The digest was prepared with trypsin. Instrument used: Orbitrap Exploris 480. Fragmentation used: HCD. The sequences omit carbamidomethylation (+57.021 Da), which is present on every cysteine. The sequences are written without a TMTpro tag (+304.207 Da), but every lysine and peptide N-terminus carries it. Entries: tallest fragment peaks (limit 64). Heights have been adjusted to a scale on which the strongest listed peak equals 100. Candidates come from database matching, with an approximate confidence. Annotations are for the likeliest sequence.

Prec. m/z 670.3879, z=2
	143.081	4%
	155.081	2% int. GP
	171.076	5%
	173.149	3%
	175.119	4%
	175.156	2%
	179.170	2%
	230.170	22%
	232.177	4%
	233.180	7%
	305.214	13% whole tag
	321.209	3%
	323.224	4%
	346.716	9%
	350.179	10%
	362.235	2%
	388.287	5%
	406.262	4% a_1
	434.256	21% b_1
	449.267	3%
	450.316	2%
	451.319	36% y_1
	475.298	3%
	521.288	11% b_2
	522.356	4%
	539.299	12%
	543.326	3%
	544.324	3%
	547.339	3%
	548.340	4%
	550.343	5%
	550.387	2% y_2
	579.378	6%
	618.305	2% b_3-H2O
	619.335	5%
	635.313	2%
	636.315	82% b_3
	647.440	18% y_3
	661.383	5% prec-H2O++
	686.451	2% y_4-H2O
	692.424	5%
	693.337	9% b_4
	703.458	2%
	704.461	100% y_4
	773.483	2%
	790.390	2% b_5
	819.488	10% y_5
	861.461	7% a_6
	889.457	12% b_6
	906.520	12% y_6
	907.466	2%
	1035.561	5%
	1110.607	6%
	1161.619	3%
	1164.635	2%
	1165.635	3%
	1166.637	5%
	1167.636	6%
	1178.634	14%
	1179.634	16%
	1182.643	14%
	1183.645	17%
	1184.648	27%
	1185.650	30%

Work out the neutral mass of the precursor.
It is 1338.761 Da, since (m/z − 1.00728) × 2 gives that value.

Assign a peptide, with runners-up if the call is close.
ESN[+0.9840]GPVK - almost certain, 99%

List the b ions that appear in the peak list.
b1, b2, b3, b4, b5 and b6.

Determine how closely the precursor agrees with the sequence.
Theoretical m/z 670.3893; mass error -2.1 ppm.